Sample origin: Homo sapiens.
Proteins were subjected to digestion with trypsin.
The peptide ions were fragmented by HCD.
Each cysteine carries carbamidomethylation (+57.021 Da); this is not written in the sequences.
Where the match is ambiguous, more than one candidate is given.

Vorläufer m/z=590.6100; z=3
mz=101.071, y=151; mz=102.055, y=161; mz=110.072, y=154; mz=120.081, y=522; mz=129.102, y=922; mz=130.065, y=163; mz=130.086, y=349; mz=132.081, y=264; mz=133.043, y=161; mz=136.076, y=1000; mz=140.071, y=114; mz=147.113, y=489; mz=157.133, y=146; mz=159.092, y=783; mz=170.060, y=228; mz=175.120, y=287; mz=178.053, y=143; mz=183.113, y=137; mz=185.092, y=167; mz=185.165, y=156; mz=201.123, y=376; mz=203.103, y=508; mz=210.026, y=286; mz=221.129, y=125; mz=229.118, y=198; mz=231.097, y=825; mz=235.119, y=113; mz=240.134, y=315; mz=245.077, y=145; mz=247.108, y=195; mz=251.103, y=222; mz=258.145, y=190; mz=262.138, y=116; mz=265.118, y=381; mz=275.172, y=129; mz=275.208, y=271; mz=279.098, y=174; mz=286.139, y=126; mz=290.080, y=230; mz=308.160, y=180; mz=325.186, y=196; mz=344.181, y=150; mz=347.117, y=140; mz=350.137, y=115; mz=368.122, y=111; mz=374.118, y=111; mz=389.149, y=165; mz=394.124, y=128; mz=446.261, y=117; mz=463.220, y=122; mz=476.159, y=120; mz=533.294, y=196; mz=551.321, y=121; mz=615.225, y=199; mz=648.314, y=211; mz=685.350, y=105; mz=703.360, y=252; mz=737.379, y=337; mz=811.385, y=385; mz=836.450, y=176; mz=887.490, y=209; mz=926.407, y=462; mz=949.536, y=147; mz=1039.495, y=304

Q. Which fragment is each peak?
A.
  102.055 immonium E
  129.102 y1-H2O
  130.086 y1-NH3
  133.043 immonium C(cam)
  136.076 immonium Y
  147.113 y1
  159.092 immonium W
  258.145 y4-H2O^2+
  275.208 y2
  286.139 int(EVG)
  347.117 b2
  374.118 int(DEE)
  389.149 int(CEV)
  394.124 int(DYD)
  476.159 b3
  533.294 y4
  648.314 y5
  811.385 y6
  926.407 y7
  1039.495 y8

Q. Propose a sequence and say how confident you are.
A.
#1 WCEVGVLDYDEEKK - 0.90

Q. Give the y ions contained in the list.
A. y1, y2, y4, y5, y6, y7 and y8.

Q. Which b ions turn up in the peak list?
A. b2 and b3.

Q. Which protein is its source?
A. Dynein axonemal heavy chain 1 (DNAH1, Q9P2D7), residues 302 to 315.

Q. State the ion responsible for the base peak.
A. Ion: immonium Y. m/z: 136.076. Corresponds to the immonium ion of tyrosine.